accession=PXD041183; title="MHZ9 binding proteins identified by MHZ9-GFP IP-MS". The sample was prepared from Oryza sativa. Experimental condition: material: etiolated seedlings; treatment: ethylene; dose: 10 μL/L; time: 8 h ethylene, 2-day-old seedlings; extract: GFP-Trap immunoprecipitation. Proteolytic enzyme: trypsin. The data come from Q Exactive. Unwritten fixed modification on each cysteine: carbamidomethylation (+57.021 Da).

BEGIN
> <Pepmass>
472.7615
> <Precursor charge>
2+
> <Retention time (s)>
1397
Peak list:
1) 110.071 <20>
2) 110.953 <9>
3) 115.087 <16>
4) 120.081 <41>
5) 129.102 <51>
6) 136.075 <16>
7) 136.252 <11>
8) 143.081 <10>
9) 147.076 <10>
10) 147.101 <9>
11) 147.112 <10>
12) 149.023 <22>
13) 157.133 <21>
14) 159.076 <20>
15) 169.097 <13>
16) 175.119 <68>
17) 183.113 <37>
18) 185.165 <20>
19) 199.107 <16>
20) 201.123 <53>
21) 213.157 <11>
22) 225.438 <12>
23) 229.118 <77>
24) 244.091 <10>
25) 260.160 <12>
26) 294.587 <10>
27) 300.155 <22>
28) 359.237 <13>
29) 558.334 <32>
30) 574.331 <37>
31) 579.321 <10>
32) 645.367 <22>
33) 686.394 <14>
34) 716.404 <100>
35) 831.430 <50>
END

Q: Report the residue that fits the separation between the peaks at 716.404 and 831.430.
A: The match is aspartate (D): gap 115.026, residue mass 115.027.

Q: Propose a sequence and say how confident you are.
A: LDAANTLAR
Probability correct: 99%

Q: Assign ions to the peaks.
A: 175.119 is y1 | 359.237 is y3 | 574.331 is y5 | 645.367 is y6 | 716.404 is y7 | 831.430 is y8 | 229.118 is b2 | 300.155 is b3 | 201.123 is a2 | 115.087 is AA-CO internal | 143.081 is AA internal

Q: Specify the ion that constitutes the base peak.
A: m/z 716.404 is identified as y7, representing the last 7 residues (AANTLAR), charge 1+.

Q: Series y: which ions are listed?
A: y1, y3, y5, y6, y7 and y8.

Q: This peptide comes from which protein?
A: Mitochondrial aldehyde dehydrogenase ALDH2a (P0617A09.7-2, B9F2I7), residues 488 to 496; number of other genes with the same peptide: 1.

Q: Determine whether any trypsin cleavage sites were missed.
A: There are none.